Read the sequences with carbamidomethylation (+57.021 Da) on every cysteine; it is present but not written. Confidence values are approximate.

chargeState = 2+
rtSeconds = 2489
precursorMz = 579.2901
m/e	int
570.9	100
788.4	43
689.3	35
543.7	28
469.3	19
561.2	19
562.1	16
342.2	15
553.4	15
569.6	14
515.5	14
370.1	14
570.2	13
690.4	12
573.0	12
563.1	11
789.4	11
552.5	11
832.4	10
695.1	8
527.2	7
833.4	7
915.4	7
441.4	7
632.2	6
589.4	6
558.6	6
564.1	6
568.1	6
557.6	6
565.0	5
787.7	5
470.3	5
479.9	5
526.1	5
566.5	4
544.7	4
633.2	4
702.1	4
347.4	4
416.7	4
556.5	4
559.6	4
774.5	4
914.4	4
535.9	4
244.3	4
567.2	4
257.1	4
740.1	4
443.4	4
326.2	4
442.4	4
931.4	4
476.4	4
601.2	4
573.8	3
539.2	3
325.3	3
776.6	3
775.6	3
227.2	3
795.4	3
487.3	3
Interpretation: GAAGIVGCNNPK
Posterior probability: 0.99
PTMs: only the fixed ones; Chemical formula: C47H80N16O16S; Theoretical neutral mass: 1156.5659 Da; Precursor mass error: -0.2 ppm; Explained intensity: 33%; Cleavages seen: 6 of 11; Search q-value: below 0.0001; Residues whose order the peaks leave open: G1-A2, A3-G4, C8-N10, P11-K12
Assigned peaks:
y7	788.4
y6	689.3
b6	469.3
a5	342.2
y10 2+	515.5
b5	370.1
p-H2O 2+	570.2
y6 M+1	690.4
y7 M+1	789.4
y5	632.2
b6 M+1	470.3
b10	914.4
y2	244.3
b4	257.1
y2-NH3	227.2

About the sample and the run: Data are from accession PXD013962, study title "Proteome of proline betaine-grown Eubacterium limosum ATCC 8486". Material from Eubacterium limosum was analysed. Sample details: strain: ATCC 8486; material: cells; medium: defined medium with 50 mM proline betaine; treatment: growth substrate proline betaine. Proteins were proteolysed with trypsin. MS instrument: Orbitrap Fusion. Fragments were measured at unit resolution, so match them within 0.5 m/z.